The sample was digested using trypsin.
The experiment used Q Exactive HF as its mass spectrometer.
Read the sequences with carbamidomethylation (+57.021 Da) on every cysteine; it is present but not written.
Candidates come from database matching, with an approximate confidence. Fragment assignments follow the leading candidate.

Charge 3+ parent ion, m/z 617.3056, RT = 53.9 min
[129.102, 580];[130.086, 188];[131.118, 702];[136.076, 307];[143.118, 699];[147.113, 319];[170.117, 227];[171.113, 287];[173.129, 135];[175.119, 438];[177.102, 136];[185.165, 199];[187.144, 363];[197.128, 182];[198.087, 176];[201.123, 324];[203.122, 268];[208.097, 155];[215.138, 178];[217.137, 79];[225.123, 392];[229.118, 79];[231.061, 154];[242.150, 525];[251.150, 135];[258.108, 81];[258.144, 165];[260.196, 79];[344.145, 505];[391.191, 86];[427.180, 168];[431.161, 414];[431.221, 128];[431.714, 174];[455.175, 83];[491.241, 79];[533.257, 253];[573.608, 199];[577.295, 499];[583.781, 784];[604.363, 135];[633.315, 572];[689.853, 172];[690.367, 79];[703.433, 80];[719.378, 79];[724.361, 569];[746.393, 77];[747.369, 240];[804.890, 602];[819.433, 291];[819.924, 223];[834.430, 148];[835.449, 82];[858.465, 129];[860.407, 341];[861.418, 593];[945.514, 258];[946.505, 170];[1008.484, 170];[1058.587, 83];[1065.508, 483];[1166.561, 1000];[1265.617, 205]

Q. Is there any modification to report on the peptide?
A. No modification to report.

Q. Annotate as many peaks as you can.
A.
y1: 175.119
y3: 391.191
y5: 577.295
y6: 724.361
y7: 861.418
y8: 1008.484
y9: 1065.508
y9^2: 533.257
y10: 1166.561
y10^2: 583.781
y11: 1265.617
y11^2: 633.315
y12^2: 689.853
y13^2: 747.369
y14^2: 804.890
b2: 242.150
y15-17^2: 860.407
b2-17: 225.123
b4-17: 455.175
internal VT-28: 173.129
internal VT: 201.123
internal DI: 229.118
internal DD: 231.061
internal VTG: 258.144
internal DDI: 344.145

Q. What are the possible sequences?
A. LQDDIVTGFHFSVSER
Match confidence: secure

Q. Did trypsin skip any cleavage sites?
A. The peptide contains none.

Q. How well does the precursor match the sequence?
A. With a calculated m/z of 617.3075, the error comes to -3.1 ppm.

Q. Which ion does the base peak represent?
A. It is y10 at m/z 1166.561: the last 10 residues (TGFHFSVSER), charge 1+.